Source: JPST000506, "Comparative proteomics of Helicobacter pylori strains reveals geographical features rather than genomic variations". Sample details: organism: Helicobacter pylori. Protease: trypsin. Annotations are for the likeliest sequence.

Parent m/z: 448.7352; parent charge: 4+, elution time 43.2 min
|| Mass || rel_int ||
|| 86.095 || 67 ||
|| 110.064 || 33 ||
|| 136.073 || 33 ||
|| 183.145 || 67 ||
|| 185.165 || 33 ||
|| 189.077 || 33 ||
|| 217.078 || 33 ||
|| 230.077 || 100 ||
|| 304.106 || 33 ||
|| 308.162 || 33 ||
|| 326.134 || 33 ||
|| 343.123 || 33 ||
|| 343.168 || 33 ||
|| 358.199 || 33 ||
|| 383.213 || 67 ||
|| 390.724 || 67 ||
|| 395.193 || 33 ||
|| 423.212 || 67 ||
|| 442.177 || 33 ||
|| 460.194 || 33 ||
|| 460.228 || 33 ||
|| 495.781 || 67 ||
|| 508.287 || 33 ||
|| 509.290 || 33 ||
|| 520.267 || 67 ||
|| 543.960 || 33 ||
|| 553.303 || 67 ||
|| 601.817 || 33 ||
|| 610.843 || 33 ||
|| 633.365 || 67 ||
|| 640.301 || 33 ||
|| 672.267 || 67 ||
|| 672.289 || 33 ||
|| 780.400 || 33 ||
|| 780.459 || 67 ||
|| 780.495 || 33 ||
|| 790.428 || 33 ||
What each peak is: 383.213 [y3], 520.267 [y4], 633.365 [y5], 390.724 [y6++], 495.781 [y8++], 553.303 [y9++], 217.078 [b2], 460.194 [b5], 601.817 [y10-NH3++], 343.123 [b4-H2O], 86.095 [imm(L/I)]
Best match: SESGVINDPIFIHAHR (0.90)
Modifications: none | Calculated mass: 1790.9064 Da | Precursor mass error: +3.0 ppm | Explained intensity: 36% | Measured neutral mass: 1790.912 Da | Order not shown by the fragments: S1-E2, S3-V5, I6-N7, P9-I10, A14-R16